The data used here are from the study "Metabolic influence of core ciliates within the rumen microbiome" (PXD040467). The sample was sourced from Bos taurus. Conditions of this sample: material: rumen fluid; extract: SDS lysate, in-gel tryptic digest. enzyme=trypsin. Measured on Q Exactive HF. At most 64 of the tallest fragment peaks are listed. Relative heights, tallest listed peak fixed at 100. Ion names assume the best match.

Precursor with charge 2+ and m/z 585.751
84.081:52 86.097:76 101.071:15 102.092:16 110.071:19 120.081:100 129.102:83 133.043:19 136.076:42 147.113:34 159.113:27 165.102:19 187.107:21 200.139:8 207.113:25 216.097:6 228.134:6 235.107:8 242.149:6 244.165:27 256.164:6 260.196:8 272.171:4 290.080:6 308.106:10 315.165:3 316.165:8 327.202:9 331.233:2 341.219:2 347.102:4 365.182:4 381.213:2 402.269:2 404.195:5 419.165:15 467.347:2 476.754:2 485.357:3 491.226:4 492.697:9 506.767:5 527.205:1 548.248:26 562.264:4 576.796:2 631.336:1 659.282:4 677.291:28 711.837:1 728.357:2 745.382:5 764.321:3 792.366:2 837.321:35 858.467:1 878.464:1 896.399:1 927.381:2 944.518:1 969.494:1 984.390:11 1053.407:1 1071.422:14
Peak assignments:
147.113	y(1)
244.165	y(2)
404.195	y(3)
491.226	y(4)
548.248	y(5)
677.291	y(6)
837.321	y(7)
419.165	y(7)^2
984.390	y(8)
492.697	y(8)^2
1071.422	y(9)
187.107	b(2)
129.102	y(1)-H2O
659.282	y(6)-H2O
1053.407	y(9)-H2O
527.205	y(9)-H2O^2
316.165	b(3)-H2O
159.113	a(2)
207.113	SF-CO internal
235.107	SF internal
290.080	C[+57.0215]E internal
308.106	FC[+57.0215] internal
347.102	C[+57.0215]EG internal
84.081	immonium K-NH3
120.081	immonium F
133.043	immonium C(cam)
Top hit: VSFC[+57.0215]EGSC[+57.0215]PK (99%)
Mods: carbamidomethylation on C4 and carbamidomethylation on C8
Theoretical neutral mass: 1169.4845 Da
Source protein: Mucin-5B (MUC5B, F2FB42)
Measured neutral mass: 1169.487 Da